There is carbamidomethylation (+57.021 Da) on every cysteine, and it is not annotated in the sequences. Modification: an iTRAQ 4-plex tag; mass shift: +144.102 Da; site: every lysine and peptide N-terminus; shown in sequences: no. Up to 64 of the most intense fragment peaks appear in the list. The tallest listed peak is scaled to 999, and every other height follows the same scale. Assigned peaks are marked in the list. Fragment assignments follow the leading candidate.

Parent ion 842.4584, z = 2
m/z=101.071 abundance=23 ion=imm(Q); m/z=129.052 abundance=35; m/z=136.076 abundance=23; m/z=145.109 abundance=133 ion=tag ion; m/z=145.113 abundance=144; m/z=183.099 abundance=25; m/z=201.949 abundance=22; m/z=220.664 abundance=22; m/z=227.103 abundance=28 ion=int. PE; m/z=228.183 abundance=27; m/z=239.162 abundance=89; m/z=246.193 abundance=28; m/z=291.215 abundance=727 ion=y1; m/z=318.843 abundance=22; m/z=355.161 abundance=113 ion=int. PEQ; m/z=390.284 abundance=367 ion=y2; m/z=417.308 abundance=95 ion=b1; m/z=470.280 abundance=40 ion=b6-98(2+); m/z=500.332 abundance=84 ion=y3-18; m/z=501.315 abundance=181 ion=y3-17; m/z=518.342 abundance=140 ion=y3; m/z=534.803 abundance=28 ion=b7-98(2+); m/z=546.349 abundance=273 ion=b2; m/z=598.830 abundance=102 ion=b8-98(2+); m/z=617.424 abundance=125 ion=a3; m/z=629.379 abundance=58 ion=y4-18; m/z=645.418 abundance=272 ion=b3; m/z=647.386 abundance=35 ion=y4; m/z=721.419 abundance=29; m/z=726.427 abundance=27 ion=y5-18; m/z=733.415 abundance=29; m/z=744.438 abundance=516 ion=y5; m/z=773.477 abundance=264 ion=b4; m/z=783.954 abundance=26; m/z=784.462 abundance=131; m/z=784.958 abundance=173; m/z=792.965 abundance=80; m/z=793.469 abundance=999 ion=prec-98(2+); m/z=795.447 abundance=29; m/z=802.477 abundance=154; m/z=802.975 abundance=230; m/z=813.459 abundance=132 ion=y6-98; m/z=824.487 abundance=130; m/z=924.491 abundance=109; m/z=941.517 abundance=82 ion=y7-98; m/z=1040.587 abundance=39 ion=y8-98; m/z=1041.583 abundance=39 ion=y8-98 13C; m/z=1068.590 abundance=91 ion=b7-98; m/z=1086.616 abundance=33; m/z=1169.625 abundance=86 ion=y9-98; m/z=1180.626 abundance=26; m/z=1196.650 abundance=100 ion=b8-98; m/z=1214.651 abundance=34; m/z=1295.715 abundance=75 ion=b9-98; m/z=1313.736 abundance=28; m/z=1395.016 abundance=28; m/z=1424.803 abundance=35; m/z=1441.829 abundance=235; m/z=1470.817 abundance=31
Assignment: KEVQS[Phospho]PEQVK, near certain
Molecular formula: C62[13C]9H123N17[15N]3O24P | Theoretical neutral mass: 1682.8970 Da | Error: +3.1 ppm | Intensity explained: 72% | Cleavages seen: 9 of 9 | Protein: Bcl-2-associated transcription factor 1 (Bclaf1, Q8K019) | Order not fixed by the main ion series: none

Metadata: The material is from Mus musculus. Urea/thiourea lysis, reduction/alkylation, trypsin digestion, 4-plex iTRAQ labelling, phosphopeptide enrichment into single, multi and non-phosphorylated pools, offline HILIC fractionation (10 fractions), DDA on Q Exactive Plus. Sample conditions: material: primary astrocytes; extract: singly phosphorylated peptides; fraction: 2. Digested with trypsin.